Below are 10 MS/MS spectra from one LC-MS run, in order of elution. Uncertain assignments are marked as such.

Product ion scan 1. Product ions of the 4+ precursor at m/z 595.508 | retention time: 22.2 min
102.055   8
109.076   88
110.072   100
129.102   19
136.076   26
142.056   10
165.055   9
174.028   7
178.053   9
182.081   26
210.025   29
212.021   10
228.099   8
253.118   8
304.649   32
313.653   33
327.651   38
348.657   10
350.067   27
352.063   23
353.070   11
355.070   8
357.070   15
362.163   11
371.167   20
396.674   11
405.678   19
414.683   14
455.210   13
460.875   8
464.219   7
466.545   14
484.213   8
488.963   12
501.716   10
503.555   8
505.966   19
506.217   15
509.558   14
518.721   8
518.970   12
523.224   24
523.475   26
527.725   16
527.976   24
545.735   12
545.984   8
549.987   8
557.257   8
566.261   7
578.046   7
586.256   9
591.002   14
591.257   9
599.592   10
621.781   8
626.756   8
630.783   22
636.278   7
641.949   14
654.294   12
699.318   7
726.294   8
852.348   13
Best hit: ESRSGHSSVFGQ[+0.9840]HESGSGHSSAY via the M+1 peak
Confidence: 0.90
PTMs: deamidation on Q12 | Protein match: Hornerin (HRNR, Q86YZ3) | Order not fixed by the main ion series: E1-H6, F10-G11, S15-S21
Fragment annotation: [(182.081, "y1"), (253.118, "y2"), (852.348, "y9"), (726.294, "y14^2"), (654.294, "b6"), (327.651, "b6^2"), (371.167, "b7^2"), (414.683, "b8^2"), (464.219, "b9^2"), (566.261, "b11^2"), (630.783, "b12^2"), (699.318, "b13^2"), (466.545, "b13^3"), (509.558, "b14^3"), (636.278, "b6-18"), (362.163, "b7-18^2"), (405.678, "b8-18^2"), (455.210, "b9-18^2"), (557.257, "b11-18^2"), (621.781, "b12-18^2"), (102.055, "a1"), (591.002, "precursor-17^4"), (110.072, "Imm-H"), (136.076, "Imm-Y"), (591.257, "precursor-17^4 13C")]

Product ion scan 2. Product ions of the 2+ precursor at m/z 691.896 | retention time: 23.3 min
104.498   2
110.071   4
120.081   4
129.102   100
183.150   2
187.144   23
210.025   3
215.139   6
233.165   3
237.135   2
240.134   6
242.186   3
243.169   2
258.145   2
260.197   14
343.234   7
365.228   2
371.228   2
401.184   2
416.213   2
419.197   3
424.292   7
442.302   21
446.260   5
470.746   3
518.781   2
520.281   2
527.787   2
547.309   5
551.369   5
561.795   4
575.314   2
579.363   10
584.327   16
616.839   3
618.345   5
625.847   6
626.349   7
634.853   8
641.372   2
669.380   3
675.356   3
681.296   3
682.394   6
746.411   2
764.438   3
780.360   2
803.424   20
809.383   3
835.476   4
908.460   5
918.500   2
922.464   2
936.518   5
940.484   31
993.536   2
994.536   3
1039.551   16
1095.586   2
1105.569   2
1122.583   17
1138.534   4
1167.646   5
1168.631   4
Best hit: TLKVHGQATGEKL via the M+1 peak
Confidence: 0.99
PTMs: none | Protein match: Leucine--tRNA ligase, mitochondrial (LARS2, Q15031) | Order not fixed by the main ion series: T1-L2
Fragment annotation: [(260.197, "y2"), (446.260, "y4"), (547.309, "y5"), (618.345, "y6"), (746.411, "y7"), (803.424, "y8"), (940.484, "y9"), (470.746, "y9^2"), (1039.551, "y10"), (520.281, "y10^2"), (1167.646, "y11"), (584.327, "y11^2"), (215.139, "b2"), (343.234, "b3"), (442.302, "b4"), (579.363, "b5"), (764.438, "b7"), (835.476, "b8"), (936.518, "b9"), (993.536, "b10"), (1122.583, "b11"), (561.795, "b11^2"), (625.847, "b12^2"), (242.186, "y2-18"), (243.169, "y2-17"), (371.228, "y3-18"), (922.464, "y9-18"), (424.292, "b4-18"), (1105.569, "b11-17"), (616.839, "b12-18^2"), (187.144, "a2"), (551.369, "a5"), (682.394, "precursor-18^2"), (237.135, "int. VH"), (240.134, "int. EK-18"), (258.145, "int. EK"), (365.228, "int. KVH"), (416.213, "int. TGEK"), (110.071, "Imm-H"), (626.349, "b12^2 13C"), (994.536, "b10 13C")]

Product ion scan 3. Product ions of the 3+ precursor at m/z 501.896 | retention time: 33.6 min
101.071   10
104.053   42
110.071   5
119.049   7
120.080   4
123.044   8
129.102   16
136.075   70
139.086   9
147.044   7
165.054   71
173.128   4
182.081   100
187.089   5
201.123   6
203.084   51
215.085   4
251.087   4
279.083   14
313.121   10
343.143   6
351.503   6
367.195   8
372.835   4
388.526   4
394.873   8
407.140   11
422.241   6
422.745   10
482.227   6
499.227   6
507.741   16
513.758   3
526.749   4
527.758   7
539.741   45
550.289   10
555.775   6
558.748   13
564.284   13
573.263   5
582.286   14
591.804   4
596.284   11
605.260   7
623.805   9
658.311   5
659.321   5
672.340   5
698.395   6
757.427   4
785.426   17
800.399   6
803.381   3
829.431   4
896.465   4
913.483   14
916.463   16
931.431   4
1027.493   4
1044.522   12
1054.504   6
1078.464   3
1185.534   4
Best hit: M[+15.9949]MQSGRKGADIMY
Confidence: 0.60
Also possible: MM[+15.9949]QSGRKGADIMY (confidence 0.35)
Fragment annotation for the first candidate: [(182.081, "y1"), (313.121, "y2"), (279.083, "b2"), (407.140, "b3"), (482.227, "b9^2"), (1078.464, "b10"), (539.741, "b10^2"), (596.284, "b11^2"), (215.085, "b2-64"), (343.143, "b3-64"), (251.087, "a2"), (101.071, "Imm-Q"), (104.053, "Imm-M"), (136.075, "Imm-Y")]

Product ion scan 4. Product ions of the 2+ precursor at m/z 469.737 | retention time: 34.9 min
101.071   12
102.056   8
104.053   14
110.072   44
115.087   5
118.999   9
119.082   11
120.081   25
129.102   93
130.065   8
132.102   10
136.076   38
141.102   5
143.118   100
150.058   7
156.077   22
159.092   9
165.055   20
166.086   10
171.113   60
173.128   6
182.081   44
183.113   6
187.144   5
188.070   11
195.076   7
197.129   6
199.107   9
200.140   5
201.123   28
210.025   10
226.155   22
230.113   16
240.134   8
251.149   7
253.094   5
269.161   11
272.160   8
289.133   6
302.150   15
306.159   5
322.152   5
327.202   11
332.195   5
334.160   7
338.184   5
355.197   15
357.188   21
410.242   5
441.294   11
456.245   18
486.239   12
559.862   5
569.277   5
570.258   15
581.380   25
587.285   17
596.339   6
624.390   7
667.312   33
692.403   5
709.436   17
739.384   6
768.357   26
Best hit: AVTPEERH
Confidence: 0.50
Also possible: AVTPKEMY (confidence 0.10)
Fragment annotation for the first candidate: [(156.077, "y1"), (570.258, "y4"), (667.312, "y5"), (334.160, "y5^2"), (768.357, "y6"), (171.113, "b2"), (272.160, "b3"), (143.118, "a2"), (102.056, "Imm-E"), (110.072, "Imm-H")]

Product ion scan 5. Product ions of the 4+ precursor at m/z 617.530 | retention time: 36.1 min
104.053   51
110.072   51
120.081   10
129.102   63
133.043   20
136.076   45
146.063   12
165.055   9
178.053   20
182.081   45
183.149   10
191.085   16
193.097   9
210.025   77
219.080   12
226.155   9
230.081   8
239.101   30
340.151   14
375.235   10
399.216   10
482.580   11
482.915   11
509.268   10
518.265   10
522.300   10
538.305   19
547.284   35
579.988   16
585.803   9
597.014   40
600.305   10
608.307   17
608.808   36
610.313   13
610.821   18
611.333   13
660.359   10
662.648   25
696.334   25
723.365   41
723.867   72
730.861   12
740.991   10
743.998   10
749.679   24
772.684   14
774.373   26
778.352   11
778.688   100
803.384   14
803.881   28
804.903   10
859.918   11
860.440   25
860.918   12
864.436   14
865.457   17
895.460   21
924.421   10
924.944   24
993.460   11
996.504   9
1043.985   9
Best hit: MSC[+57.0215]THELC[+57.0215]PEERHHIGDRSL via the M+3 peak
Confidence: 0.99
PTMs: carbamidomethylation on C3 and carbamidomethylation on C8 | Protein match: Nck-associated protein 1 (NCKAP1, Q9Y2A7) | Order not fixed by the main ion series: M1-S2, C3-E6, P9-E10, E11-H13, G16-D17, R18-L20
Fragment annotation: [(375.235, "y3"), (547.284, "y5"), (660.359, "y6"), (399.216, "y7^2"), (610.313, "y10^2"), (723.365, "y12^2"), (482.580, "y12^3"), (803.384, "y13^2"), (859.918, "y14^2"), (219.080, "b2"), (191.085, "a2"), (104.053, "Imm-M"), (110.072, "Imm-H"), (133.043, "Imm-C(cam)"), (482.915, "y12^3 13C"), (723.867, "y12^2 13C"), (803.881, "y13^2 13C")]

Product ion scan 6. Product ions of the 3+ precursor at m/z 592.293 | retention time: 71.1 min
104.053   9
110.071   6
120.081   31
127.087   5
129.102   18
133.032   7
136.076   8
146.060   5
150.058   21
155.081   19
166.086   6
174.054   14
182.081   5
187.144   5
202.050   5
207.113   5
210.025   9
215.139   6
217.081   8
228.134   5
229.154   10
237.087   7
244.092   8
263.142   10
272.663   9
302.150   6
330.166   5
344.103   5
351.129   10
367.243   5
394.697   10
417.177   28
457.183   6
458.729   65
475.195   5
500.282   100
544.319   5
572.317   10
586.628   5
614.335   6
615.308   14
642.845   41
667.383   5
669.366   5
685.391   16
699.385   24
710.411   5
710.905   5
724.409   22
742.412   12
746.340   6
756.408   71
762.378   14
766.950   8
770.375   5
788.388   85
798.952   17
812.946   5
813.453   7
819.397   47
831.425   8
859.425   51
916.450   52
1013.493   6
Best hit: GSRGTITDAPGFDPLRD
Confidence: 0.90
PTMs: none | Protein match: Annexin A11 (ANXA11, P50995) | Order not fixed by the main ion series: G1-I6, T7-D8, P14-D17
Fragment annotation: [(500.282, "y4"), (615.308, "y5"), (762.378, "y6"), (819.397, "y7"), (916.450, "y8"), (458.729, "y8^2"), (572.317, "b6"), (788.388, "b8"), (394.697, "b8^2"), (859.425, "b9"), (1013.493, "b11"), (770.375, "b8-18"), (544.319, "a6"), (831.425, "a9"), (127.087, "int. PG-28"), (155.081, "int. PG"), (187.144, "int. TI-28"), (215.139, "int. TI"), (217.081, "int. TD"), (302.150, "int. PGF"), (330.166, "int. ITD"), (367.243, "int. PLR"), (417.177, "int. PGFD"), (120.081, "Imm-F")]

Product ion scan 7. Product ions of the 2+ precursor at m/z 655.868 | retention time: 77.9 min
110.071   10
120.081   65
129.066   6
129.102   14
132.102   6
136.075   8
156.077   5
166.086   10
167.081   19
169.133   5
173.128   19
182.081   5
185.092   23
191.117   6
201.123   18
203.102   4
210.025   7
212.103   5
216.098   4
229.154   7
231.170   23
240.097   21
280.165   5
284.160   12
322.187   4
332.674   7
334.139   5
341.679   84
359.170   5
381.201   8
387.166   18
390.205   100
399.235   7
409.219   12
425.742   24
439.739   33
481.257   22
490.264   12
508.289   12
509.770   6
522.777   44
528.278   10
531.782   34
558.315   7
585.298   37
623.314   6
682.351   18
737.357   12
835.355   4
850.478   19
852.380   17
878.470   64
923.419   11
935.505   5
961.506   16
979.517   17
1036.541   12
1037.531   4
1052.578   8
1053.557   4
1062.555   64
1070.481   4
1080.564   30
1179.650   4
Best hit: RLEEGPPVTTVL
Confidence: 0.99
PTMs: none | Protein match: Pyruvate dehydrogenase E1 component subunit alpha, somatic form, mitochondrial (PDHA1, P08559) | Order not fixed by the main ion series: R1-E3
Fragment annotation: [(132.102, "y1"), (231.170, "y2"), (399.235, "b3"), (528.278, "b4"), (585.298, "b5"), (682.351, "b6"), (341.679, "b6^2"), (390.205, "b7^2"), (878.470, "b8"), (439.739, "b8^2"), (979.517, "b9"), (490.264, "b9^2"), (1080.564, "b10"), (332.674, "b6-18^2"), (381.201, "b7-18^2"), (961.506, "b9-18"), (481.257, "b9-18^2"), (1062.555, "b10-18"), (531.782, "b10-18^2"), (850.478, "a8"), (1052.578, "a10"), (173.128, "int. VT-28"), (185.092, "int. TT-18"), (201.123, "int. VT"), (203.102, "int. TT")]

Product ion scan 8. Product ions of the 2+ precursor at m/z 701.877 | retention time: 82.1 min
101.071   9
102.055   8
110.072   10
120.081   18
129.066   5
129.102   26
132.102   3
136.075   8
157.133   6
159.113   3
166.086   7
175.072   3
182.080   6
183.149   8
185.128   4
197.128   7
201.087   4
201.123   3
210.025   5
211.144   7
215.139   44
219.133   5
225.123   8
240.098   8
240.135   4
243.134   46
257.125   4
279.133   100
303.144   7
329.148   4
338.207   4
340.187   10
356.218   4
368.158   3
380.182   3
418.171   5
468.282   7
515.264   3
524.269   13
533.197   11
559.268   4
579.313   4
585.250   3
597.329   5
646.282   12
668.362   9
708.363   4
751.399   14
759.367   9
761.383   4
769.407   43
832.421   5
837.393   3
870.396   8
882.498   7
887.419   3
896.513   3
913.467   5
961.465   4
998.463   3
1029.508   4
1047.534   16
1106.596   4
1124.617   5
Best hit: EILPLEKEATPY
Confidence: 0.98
PTMs: none | Protein match: Insulin-degrading enzyme (IDE, P14735) | Order not fixed by the main ion series: E1-I2, P4-L5, E6-A9
Fragment annotation: [(182.080, "y1"), (279.133, "y2"), (380.182, "y3"), (837.393, "y7"), (1047.534, "y9"), (524.269, "y9^2"), (243.134, "b2"), (356.218, "b3"), (1124.617, "b10"), (515.264, "y9-18^2"), (225.123, "b2-18"), (338.207, "b3-18"), (102.055, "a1"), (215.139, "a2"), (183.149, "int. LP-28"), (201.087, "int. EA"), (211.144, "int. LP"), (340.187, "int. PLE"), (468.282, "int. PLEK"), (668.362, "int. PLEKEA"), (136.075, "Imm-Y")]

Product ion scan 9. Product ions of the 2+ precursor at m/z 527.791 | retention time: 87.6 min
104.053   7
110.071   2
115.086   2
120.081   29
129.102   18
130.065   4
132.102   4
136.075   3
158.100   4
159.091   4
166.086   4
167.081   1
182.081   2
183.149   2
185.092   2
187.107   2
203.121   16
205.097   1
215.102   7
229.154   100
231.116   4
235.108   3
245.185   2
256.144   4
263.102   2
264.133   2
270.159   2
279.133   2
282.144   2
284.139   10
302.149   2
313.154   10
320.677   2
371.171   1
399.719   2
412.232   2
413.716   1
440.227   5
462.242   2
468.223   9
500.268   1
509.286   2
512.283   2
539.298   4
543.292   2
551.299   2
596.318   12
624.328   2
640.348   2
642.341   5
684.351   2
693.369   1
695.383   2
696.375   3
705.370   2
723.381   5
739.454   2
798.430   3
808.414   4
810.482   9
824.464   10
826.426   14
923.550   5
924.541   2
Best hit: MVKPSPWPL
Confidence: 0.99
PTMs: none | Protein match: Cytochrome c oxidase subunit 3 (MT-CO3, P00414) | Order not fixed by the main ion series: M1-V2, P4-S5
Fragment annotation: [(132.102, "y1"), (229.154, "y2"), (512.283, "y4"), (696.375, "y6"), (824.464, "y7"), (231.116, "b2"), (543.292, "b5"), (640.348, "b6"), (320.677, "b6^2"), (826.426, "b7"), (413.716, "b7^2"), (462.242, "b8^2"), (808.414, "b7-18"), (203.121, "a2"), (798.430, "a7"), (167.081, "int. PS-18"), (185.092, "int. PS"), (256.144, "int. PW-28"), (264.133, "int. PSP-18"), (282.144, "int. PSP"), (284.139, "int. PW"), (371.171, "int. SPW"), (468.223, "int. PSPW"), (104.053, "Imm-M"), (159.091, "Imm-W")]

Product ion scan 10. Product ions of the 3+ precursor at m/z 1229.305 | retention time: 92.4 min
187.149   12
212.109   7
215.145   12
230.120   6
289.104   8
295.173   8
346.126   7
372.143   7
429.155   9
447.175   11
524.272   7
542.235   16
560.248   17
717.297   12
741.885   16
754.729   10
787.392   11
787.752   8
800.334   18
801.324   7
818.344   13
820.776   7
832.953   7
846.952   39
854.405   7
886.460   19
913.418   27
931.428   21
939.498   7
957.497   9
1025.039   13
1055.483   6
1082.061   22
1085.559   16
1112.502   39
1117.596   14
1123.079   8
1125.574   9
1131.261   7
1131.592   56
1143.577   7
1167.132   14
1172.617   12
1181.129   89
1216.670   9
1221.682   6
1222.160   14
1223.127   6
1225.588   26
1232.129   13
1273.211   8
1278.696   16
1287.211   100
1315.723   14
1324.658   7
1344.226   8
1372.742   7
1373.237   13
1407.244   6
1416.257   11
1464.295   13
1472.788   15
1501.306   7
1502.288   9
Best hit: KEGQGTSVVAQGPSRPLPSTANVVVIGGGSLGC[+57.0215]QTLY via the M+1 peak
Confidence: 0.99
PTMs: carbamidomethylation on C33 | Protein match: Sarcosine dehydrogenase, mitochondrial (SARDH, Q9UL12) | Order not fixed by the main ion series: K1-V8, G12-R15, P16-L17, P18-A21, Q34-Y37
Fragment annotation: [(524.272, "y4"), (854.405, "y7"), (1055.483, "y10"), (1112.502, "y11"), (1225.588, "y12"), (1324.658, "y13"), (787.392, "b8"), (886.460, "b9"), (957.497, "b10"), (1085.559, "b11"), (741.885, "b15^2"), (846.952, "b17^2"), (1025.039, "b21^2"), (1082.061, "b22^2"), (1131.592, "b23^2"), (1181.129, "b24^2"), (1287.211, "b26^2"), (1315.723, "b27^2"), (1344.226, "b28^2"), (1372.742, "b29^2"), (1416.257, "b30^2"), (1472.788, "b31^2"), (1501.306, "b32^2"), (939.498, "b10-18"), (1123.079, "b23-17^2"), (1172.617, "b24-17^2"), (1222.160, "b25-17^2"), (1278.696, "b26-17^2"), (1407.244, "b30-18^2"), (1464.295, "b31-17^2"), (1373.237, "b29^2 13C")]

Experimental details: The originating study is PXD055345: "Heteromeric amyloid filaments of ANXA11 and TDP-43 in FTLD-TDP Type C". organism=Homo sapiens. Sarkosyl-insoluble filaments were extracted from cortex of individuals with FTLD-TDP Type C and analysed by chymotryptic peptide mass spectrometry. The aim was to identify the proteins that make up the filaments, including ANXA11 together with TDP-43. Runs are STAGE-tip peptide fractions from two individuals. Sample conditions: material: prefrontal cortex, sarkosyl-insoluble filament extract; clinical group: FTLD-TDP type C; extract: sarkosyl-insoluble, chymotrypsin digest; fraction: 2. Peptides were produced with chymotrypsin as the protease. Acquired on Q Exactive Plus with HCD.